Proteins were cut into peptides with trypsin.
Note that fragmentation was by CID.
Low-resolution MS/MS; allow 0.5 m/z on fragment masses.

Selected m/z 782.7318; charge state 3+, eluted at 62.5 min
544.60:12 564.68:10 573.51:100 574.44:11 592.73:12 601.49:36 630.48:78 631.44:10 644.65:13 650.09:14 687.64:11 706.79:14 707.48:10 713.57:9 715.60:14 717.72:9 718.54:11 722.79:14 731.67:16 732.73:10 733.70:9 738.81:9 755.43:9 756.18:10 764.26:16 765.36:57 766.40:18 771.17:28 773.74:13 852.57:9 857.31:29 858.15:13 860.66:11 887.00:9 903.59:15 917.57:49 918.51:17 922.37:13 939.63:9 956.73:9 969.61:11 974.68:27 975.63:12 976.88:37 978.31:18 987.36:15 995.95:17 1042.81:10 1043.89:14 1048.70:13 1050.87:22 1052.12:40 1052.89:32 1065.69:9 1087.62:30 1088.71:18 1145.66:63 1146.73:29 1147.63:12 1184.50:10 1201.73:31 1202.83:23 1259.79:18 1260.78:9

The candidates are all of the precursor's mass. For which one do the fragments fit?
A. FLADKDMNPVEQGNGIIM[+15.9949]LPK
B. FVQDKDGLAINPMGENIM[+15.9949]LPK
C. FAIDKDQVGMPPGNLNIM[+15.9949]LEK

It is B, FVQDKDGLAINPMGENIM[+15.9949]LPK.

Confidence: secure
Fragment annotation: y7 860.66, y8 917.57, y9 1048.70, y10 1145.66, y10²⁺ 573.51, y11 1259.79, y11²⁺ 630.48, y19²⁺ 1050.87, b8 903.59, b9 974.68, b10 1087.62, b10²⁺ 544.60, b11 1201.73, b11²⁺ 601.49, b12²⁺ 650.09, b13²⁺ 715.60, b19²⁺ 1052.12, y8 isotope 918.51, b9 isotope 975.63, b10 isotope 1088.71, y10 isotope 1146.73, b11 isotope 1202.83, y11 isotope 1260.78